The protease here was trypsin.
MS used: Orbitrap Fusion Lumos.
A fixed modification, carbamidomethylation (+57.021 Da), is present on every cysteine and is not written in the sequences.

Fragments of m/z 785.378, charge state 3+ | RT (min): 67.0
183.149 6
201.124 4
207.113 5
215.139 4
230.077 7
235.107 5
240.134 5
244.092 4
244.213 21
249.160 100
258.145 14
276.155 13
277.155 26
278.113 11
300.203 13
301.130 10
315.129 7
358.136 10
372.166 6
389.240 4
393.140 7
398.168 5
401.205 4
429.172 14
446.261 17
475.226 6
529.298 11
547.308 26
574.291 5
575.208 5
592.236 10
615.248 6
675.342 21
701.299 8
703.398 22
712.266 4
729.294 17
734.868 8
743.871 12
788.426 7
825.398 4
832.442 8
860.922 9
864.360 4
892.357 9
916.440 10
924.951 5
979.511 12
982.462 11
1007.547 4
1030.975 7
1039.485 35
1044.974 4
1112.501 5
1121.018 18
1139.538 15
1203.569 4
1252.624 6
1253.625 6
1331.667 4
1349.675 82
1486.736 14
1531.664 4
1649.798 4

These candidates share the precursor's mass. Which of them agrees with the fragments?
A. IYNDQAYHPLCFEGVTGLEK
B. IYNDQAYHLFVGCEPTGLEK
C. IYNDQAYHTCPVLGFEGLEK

A

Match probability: 0.99
Assignments: VT internal at 201.124; AY-CO internal at 207.113; ND internal at 230.077; AY internal at 235.107; DQ internal at 244.092; a_2 at 249.160; y_2-H2O at 258.145; y_2 at 276.155; b_2 at 277.155; YN internal at 278.113; YH internal at 301.130; DQA internal at 315.129; NDQ internal at 358.136; AYH internal at 372.166; y_3 at 389.240; YND internal at 393.140; TGLE internal at 401.205; NDQA internal at 429.172; y_4 at 446.261; y_5-H2O at 529.298; y_5 at 547.308; y_12^2 at 675.342; y_7 at 703.398; y_13-H2O^2 at 734.868; y_13^2 at 743.871; y_14^2 at 825.398; y_8 at 832.442; y_15^2 at 860.922; y_16-NH3^2 at 916.440; y_16^2 at 924.951; y_9 at 979.511; y_17^2 at 982.462; b_18-H2O^2 at 1030.975; y_18^2 at 1039.485; y_19-NH3^2 at 1112.501; y_19^2 at 1121.018; y_10 at 1139.538; y_11 at 1252.624; y_11 13C at 1253.625; y_12-H2O at 1331.667; y_12 at 1349.675; y_13 at 1486.736; y_14 at 1649.798